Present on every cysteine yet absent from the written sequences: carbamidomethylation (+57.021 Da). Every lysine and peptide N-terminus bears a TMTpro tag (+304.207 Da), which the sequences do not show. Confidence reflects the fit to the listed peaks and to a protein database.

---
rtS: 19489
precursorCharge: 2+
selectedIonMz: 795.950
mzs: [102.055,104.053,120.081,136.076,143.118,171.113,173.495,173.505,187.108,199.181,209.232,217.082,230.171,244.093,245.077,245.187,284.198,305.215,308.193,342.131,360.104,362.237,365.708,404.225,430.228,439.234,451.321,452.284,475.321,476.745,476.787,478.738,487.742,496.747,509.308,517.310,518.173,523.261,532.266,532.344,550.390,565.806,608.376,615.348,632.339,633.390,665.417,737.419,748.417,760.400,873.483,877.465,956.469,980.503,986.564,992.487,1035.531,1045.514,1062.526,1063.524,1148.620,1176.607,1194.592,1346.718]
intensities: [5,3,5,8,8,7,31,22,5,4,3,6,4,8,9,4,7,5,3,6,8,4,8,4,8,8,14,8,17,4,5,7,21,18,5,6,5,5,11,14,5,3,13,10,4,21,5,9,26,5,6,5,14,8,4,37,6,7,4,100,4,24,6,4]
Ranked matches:
- GLGTDEDAIIGIL (confidence 99%)
PTMs: only the fixed ones; Elemental formula: C64[13C]7H120N14[15N]2O24; Matched intensity: 45%; Cleavages seen: 10 of 12; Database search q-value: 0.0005; Source protein: Annexin A4 (Anxa4, P97429); Location: 29-41; Species: Mus musculus; Peptide ends: one end was not made by the enzyme; Residues the ladder does not order: I10-G11
Peak annotations: 102.055 E immonium, 245.187 y2, 284.198 y3-H2O, 305.215 tag ion, 360.104 DED internal, 362.237 b1, 475.321 b2, 532.344 b3, 633.390 b4, 748.417 b5, 877.465 b6, 992.487 b7, 1035.531 a8, 1045.514 b8-H2O, 1063.524 b8, 1148.620 a9, 1176.607 b9, 1346.718 b11

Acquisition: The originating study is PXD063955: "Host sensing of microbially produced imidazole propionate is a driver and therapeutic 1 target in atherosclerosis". Taxonomy: Mus musculus. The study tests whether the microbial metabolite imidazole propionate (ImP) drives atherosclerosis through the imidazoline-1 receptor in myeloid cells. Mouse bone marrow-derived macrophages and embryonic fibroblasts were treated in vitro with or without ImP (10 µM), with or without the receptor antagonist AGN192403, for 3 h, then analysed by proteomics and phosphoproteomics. Proteins were proteolysed with trypsin. Spectra were acquired by HCD fragmentation; the instrument was Orbitrap Fusion.